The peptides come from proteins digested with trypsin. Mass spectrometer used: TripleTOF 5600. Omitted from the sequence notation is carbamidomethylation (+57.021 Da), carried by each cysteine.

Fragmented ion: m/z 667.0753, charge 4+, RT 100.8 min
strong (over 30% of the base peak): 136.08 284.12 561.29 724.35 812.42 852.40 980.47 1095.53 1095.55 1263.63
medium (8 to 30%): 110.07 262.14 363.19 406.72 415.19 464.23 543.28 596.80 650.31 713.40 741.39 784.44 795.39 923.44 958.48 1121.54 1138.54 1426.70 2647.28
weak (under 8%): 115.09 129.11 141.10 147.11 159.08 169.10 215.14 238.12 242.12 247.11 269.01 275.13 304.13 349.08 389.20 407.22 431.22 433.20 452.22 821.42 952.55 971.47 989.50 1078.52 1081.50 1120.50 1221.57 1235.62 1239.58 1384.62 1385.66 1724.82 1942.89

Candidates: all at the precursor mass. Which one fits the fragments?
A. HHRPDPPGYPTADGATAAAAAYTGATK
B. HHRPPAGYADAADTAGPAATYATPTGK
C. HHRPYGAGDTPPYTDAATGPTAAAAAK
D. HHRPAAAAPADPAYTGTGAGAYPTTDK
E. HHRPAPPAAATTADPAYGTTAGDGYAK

Candidate D, HHRPAAAAPADPAYTGTGAGAYPTTDK. The number of matched b and y ions is 2 for A, 2 for B, 2 for C, 22 for D and 2 for E.

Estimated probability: 99%
What each peak is:
110.07 → immonium H
136.08 → immonium Y
141.10 → internal-PA-CO
159.08 → internal-TG
169.10 → internal-PA
262.14 → y2+
275.13 → b2+
284.12 → internal-PAD
363.19 → y3+
406.72 → b8++
431.22 → b3+
464.23 → y4+
543.28 → y5-H2O+
561.29 → y5+
596.80 → b12++
713.40 → a7+
724.35 → y6+
741.39 → b7+
784.44 → a8+
795.39 → y7+
812.42 → b8+
852.40 → y8+
923.44 → y9+
971.47 → b21++
980.47 → y10+
1078.52 → b11-NH3+
1081.50 → y11+
1095.55 → b11+
1138.54 → y12+
1221.57 → y13-H2O+
1239.58 → y13+
1263.63 → b13+
1384.62 → y14-H2O+
1426.70 → b14+
1724.82 → b18-H2O+